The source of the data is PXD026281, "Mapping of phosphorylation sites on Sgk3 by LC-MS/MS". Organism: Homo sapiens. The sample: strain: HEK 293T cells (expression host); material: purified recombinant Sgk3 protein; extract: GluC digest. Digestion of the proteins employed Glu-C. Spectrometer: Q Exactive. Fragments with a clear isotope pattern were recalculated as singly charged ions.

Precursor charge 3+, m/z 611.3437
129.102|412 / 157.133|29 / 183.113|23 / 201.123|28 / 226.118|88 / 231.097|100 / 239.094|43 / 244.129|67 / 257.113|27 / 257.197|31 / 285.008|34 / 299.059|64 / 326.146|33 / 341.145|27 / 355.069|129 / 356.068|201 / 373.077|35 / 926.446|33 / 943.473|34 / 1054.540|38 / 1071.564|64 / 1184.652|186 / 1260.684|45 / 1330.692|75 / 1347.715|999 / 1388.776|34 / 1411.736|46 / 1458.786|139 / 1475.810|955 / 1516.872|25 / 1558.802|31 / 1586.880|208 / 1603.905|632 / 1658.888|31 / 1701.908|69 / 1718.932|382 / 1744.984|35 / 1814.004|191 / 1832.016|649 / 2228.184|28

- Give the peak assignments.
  [(943.473, "y8"), (1071.564, "y9 +K"), (1184.652, "y10 +I"), (1347.715, "y11 +Y"), (1475.810, "y12 +K"), (1603.905, "y13 +K"), (1718.932, "y14 +D"), (926.446, "y8-NH3"), (1054.540, "y9-NH3"), (1330.692, "y11-NH3"), (1458.786, "y12-NH3"), (1586.880, "y13-NH3"), (1701.908, "y14-NH3"), (201.123, "a2"), (1832.016, "prec"), (244.129, "int. DK"), (257.197, "int. KK")]

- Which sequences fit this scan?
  {"LDKKYIKGYYRRAAS": "99%"}

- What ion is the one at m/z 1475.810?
  The ion at m/z 1475.810 is y12, corresponding to the last 12 residues (KYIKGYYRRAAS), charge 1+.